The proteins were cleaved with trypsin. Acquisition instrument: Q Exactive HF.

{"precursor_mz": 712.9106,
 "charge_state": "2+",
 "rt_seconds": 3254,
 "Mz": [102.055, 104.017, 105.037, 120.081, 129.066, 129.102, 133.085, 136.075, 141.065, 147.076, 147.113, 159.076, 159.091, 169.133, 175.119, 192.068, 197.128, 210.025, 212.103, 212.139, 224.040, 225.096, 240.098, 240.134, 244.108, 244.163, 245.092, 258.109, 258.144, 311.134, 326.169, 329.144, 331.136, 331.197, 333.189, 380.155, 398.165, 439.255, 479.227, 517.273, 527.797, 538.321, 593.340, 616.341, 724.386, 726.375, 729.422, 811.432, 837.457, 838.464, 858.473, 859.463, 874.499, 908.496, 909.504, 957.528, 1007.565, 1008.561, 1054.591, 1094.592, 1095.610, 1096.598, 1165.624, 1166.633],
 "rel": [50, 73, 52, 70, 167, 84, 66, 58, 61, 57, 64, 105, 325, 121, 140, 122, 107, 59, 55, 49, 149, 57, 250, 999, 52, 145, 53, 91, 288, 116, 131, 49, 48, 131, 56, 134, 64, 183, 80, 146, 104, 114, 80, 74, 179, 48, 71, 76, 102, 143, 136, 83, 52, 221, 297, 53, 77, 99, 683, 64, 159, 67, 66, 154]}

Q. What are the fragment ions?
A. [(147.113, "y1"), (244.163, "y2"), (331.197, "y3"), (517.273, "y4"), (616.341, "y5"), (729.422, "y6"), (858.473, "y7"), (957.528, "y8"), (1054.591, "y9"), (527.797, "y9++"), (159.076, "b2"), (258.144, "b3"), (129.102, "y1-H2O"), (141.065, "b2-H2O"), (240.134, "b3-H2O"), (169.133, "internal PV-CO"), (197.128, "internal PV"), (326.169, "internal PVE"), (439.255, "internal IPVE"), (538.321, "internal PVELV"), (102.055, "Imm-E"), (159.091, "Imm-W")]

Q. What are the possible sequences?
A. GTVIPVELVWSPK (near certain)
Probably co-isolated: EQASVALMFLTGR [z=2] - y1 175.119, b2 258.109, b3 329.144, y3 333.189, y5 593.340, y7 837.457, y8 908.496, y9 1007.565, y10 1094.592